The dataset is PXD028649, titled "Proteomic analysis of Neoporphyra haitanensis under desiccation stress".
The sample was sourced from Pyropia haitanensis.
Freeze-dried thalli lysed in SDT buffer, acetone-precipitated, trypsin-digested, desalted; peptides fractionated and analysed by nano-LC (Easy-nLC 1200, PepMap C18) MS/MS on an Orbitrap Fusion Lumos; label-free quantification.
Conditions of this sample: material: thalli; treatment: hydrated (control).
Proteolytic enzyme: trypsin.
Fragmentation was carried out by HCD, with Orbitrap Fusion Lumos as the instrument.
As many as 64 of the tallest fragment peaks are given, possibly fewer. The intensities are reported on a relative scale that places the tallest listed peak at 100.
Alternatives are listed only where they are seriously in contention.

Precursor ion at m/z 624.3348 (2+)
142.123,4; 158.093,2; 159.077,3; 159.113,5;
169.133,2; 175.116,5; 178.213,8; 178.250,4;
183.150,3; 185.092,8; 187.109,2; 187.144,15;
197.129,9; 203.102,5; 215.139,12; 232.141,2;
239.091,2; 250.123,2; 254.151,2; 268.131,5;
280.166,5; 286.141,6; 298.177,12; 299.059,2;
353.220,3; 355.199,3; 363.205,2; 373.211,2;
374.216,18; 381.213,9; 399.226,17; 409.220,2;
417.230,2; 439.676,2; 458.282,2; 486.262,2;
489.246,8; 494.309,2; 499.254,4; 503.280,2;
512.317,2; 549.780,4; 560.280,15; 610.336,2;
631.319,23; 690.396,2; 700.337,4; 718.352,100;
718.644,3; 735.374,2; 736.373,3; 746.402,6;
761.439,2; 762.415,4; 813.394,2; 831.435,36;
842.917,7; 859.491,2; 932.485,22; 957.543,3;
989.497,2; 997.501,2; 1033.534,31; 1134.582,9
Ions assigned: 158.09 y1-NH3, 159.08 internal SA, 185.09 internal TT-H2O, 187.14 a2, 197.13 b2-H2O, 203.10 internal TT, 215.14 b2, 232.14 y2, 298.18 b3-H2O, 373.21 internal TISA, 374.22 y4, 399.23 b4-H2O, 417.23 b4, 489.25 y5, 512.32 b5-H2O, 560.28 y6, 631.32 y7, 700.34 y8-H2O, 718.35 y8, 831.44 y9, 932.49 y10, 1033.53 y11, 1134.58 y12
Interpretation: ITTTISAADAAGR (confidence 0.99)
Molecular formula: C51H90N16O20; Cleavage: one end was not made by the enzyme